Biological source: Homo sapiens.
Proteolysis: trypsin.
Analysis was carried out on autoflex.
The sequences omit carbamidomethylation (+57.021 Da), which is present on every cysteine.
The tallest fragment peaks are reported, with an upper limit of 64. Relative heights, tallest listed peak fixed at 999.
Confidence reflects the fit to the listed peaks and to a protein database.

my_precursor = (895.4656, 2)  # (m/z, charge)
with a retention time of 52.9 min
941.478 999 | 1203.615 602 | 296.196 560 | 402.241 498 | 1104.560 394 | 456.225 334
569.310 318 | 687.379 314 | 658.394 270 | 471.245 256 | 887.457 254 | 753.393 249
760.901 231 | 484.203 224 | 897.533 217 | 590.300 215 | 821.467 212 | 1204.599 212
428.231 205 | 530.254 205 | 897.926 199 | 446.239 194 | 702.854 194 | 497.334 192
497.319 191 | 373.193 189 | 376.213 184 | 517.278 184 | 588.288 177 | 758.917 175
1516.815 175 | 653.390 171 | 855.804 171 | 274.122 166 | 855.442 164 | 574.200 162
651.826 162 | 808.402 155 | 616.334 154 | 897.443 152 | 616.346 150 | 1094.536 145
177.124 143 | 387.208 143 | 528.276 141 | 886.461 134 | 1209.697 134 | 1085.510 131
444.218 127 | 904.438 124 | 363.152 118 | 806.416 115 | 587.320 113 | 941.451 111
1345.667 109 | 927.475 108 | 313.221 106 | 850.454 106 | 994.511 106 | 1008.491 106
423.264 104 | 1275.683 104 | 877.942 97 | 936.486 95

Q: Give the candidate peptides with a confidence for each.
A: {"ICLSLVYSTHVDQVR": "very high, 99%"}

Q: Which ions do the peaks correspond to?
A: 274.122 b(2), 387.208 b(3), 402.241 y(3), 456.225 b(4)-H2O, 471.245 y(8)^2, 517.278 y(4), 569.310 b(5)-H2O, 587.320 b(5), 616.346 y(5), 753.393 y(6), 758.917 y(13)^2, 808.402 b(14)^2, 886.461 prec-H2O^2, 936.486 b(8), 941.478 y(8), 1104.560 y(9), 1203.615 y(10), 1516.815 y(13)

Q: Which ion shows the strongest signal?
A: m/z 941.478 is y(8): the last 8 residues (STHVDQVR), charge 1+.

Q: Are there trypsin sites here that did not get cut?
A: There are none.

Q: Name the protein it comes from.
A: A-kinase anchor protein 9 (AKAP9, Q99996), residues 1118 to 1132.